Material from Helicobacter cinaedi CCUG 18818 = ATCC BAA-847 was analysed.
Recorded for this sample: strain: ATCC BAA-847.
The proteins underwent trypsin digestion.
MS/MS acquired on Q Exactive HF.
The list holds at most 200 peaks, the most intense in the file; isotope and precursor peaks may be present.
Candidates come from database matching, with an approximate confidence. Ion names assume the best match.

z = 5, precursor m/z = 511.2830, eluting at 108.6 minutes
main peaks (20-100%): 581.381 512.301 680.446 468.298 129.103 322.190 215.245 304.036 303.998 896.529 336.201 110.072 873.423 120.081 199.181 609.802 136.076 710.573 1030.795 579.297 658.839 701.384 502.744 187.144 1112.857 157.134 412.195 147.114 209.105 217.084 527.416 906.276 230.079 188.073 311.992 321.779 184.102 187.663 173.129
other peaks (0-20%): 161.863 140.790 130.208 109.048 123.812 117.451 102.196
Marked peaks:
147.11,y1
468.30,y4
581.38,y5
680.45,y6
896.53,y8
336.20,b3
579.30,b6
873.42,b8
658.84,b12(2+)
129.10,y1-H2O
322.19,internal-IAH
110.07,immonium H
120.08,immonium F
Hits:
  VVHGGEFFKESVLINDTVIAHIK [90%]
PTMs: none
Molecular formula: C118H186N30O33
Calculated mass: 2551.3799 Da
Precursor mass error: -0.5 ppm
Explained intensity: 40%
Backbone bonds with an ion: 9 of 22
From protein: Acetate kinase (ackA, A0AAI8MPH9)
Residues: 92-114
Organism: Helicobacter cinaedi